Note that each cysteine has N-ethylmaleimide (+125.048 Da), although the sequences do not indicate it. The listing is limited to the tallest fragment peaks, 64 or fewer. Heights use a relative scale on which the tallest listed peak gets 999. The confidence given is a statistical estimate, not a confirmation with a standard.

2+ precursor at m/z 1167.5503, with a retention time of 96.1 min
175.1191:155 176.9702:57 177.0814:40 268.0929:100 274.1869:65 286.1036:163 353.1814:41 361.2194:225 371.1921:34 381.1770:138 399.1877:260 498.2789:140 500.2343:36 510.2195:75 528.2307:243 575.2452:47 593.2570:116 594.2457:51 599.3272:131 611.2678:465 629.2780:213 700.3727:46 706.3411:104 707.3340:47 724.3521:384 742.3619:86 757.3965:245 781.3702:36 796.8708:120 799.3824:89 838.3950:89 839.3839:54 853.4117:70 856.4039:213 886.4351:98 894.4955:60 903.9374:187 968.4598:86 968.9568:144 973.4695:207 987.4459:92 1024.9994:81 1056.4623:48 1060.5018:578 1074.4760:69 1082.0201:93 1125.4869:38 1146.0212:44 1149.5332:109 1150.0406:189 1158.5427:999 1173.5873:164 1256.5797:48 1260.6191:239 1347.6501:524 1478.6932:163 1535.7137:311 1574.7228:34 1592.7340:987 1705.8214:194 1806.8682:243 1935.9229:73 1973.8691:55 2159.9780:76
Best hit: (ac)-ENLETLGGMSSISSEGTTHSVR
Conf.: fairly confident
Other contenders: none
PTMs: acetylation on the N-terminus
Error: +2.4 ppm
Bond coverage: 21 of 21
Annotation: y1 at 175.1191; b2-H2O at 268.0929; y2 at 274.1869; b2 at 286.1036; y3 at 361.2194; a3 at 371.1921; b3-H2O at 381.1770; b3 at 399.1877; y4 at 498.2789; a4 at 500.2343; b4-H2O at 510.2195; b4 at 528.2307; y5 at 599.3272; b5-H2O at 611.2678; b5 at 629.2780; y6 at 700.3727; b6-H2O at 724.3521; b6 at 742.3619; y7 at 757.3965; b7-H2O at 781.3702; y16^2 at 796.8708; b7 at 799.3824; b8-H2O at 838.3950; b8-NH3 at 839.3839; y17^2 at 853.4117; b8 at 856.4039; y8 at 886.4351; y18^2 at 903.9374; y19^2 at 968.4598; y19^2 M+1 at 968.9568; y9 at 973.4695; b9 at 987.4459; y20^2 at 1024.9994; b10-H2O at 1056.4623; y10 at 1060.5018; b10 at 1074.4760; y21^2 at 1082.0201; precursor-H2O^2 at 1158.5427; y11 at 1173.5873; b12-H2O at 1256.5797; y12 at 1260.6191; y13 at 1347.6501; y14 at 1478.6932; y15 at 1535.7137; y16-H2O at 1574.7228; y16 at 1592.7340; y17 at 1705.8214; y18 at 1806.8682; y19 at 1935.9229; b19 at 1973.8691; b21 at 2159.9780

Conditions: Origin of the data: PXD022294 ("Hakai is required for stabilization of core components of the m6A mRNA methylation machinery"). Sample from Drosophila melanogaster. Conditions of this sample: strain: S2R+; material: cells; silac mix: Hakai knockdown (heavy) vs lacZ control knockdown (light), forward. Protein digestion was performed with trypsin. The instrument in this experiment was Q Exactive Plus; ions were fragmented by HCD.